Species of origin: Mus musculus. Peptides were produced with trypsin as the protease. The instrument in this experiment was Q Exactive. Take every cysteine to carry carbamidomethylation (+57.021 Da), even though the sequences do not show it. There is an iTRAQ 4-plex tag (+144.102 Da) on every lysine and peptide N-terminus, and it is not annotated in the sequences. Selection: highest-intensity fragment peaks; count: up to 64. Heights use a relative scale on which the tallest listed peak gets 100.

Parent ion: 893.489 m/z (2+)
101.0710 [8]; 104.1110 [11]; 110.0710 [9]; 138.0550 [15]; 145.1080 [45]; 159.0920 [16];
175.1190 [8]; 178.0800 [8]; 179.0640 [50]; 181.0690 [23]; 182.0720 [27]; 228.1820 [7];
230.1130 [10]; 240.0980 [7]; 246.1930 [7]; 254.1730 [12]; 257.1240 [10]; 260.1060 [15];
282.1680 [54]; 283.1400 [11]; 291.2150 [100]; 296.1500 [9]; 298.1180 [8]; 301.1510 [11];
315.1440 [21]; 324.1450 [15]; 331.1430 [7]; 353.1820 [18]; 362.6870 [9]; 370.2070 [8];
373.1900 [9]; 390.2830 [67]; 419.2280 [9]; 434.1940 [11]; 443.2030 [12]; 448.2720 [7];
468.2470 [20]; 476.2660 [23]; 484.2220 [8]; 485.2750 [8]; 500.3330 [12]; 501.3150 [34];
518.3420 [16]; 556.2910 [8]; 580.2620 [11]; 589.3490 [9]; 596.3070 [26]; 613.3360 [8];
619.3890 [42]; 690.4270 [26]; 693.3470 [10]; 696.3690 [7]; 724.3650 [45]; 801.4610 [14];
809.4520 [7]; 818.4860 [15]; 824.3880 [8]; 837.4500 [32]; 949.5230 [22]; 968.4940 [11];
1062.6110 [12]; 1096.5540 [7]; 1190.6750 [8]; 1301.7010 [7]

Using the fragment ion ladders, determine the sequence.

Taking the precursor at m/z 893.489 with its charge of 2+, we get a neutral mass of 1784.963 Da.

Here is the y series, read from the C-terminus and starting from water plus a proton (19.018):
y1 291.2150: +272.1972 = K(+144.10)
y2 390.2830: +99.0680 = V
y3 518.3420: +128.0590 = Q
y4 619.3890: +101.0470 = T
y5 690.4270: +71.0380 = A
y6 818.4860: +128.0590 = Q
y7 949.5230: +131.0370 = M
y8 1062.6110: +113.0880 = L/I
y9 1190.6750: +128.0640 = Q
Step from the final y ion to the whole peptide (MH+): 595.30 = an open gap

b series, read from the N-terminus, starting from a proton (1.007):
b1 282.1680: +281.1607 = H with the terminal +144.10
b2 468.2470: +186.0790 = W
b3 596.3070: +128.0600 = Q
b4 724.3650: +128.0580 = Q
b5 837.4500: +113.0850 = L/I
b6 968.4940: +131.0440 = M
b7 1096.5540: +128.0600 = Q

The matched peptide reads HWQQLMQATQVK and has a calculated mass of 1784.960 Da. The masses do not tell L from I, so that choice is not read from the ladders.

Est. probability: 99%
Identified fragments: {"291.2150": "y(1)", "390.2830": "y(2)", "282.1680": "b(1)", "145.1080": "cleaved tag", "724.3650": "b(4)", "619.3890": "y(4)", "501.3150": "y(3)-17", "837.4500": "b(5)", "690.4270": "y(5)", "596.3070": "b(3)", "949.5230": "y(7)", "315.1440": "internal WQ", "468.2470": "b(2)", "518.3420": "y(3)", "159.0920": "Imm-W", "260.1060": "internal MQ", "818.4860": "y(6)", "801.4610": "y(6)-17", "254.1730": "a(1)", "500.3330": "y(3)-18", "443.2030": "internal WQQ", "1062.6110": "y(8)", "968.4940": "b(6)", "283.1400": "internal QAT-18", "301.1510": "internal QAT", "257.1240": "internal QQ", "230.1130": "internal TQ", "110.0710": "Imm-H", "373.1900": "internal QLM", "101.0710": "Imm-Q", "370.2070": "internal QQL", "556.2910": "internal WQQL", "1190.6750": "y(9)", "1096.5540": "b(7)", "696.3690": "a(4)", "331.1430": "internal MQA", "809.4520": "a(5)", "1301.7010": "y(10)-17"}